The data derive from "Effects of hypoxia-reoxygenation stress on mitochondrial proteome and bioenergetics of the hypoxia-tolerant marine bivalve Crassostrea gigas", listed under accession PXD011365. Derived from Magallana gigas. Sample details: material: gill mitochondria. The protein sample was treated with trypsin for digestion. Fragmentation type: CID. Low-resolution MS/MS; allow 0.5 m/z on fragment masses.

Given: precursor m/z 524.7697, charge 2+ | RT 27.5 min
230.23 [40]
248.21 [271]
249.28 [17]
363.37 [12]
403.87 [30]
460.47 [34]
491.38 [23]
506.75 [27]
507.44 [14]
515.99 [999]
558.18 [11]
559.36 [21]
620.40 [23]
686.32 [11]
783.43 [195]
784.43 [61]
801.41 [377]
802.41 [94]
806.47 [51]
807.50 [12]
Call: ELWEKDTK
Estimated confidence: 99%
Mods: none
Formula: C47H73N11O16
Calculated monoisotopic mass: 1047.5237 Da
Error: +1.1 ppm
Intensity explained: 93%
Neutral mass: 1047.525 Da
Assignments: y2-H2O at 230.23, y2 at 248.21, y6++ at 403.87, y7++ at 460.47, y4 at 491.38, parent-H2O++ at 515.99, y5 at 620.40, b5 at 686.32, b6-H2O at 783.43, b6 at 801.41, b6 iso1 at 802.41, y6 at 806.47, y6 iso1 at 807.50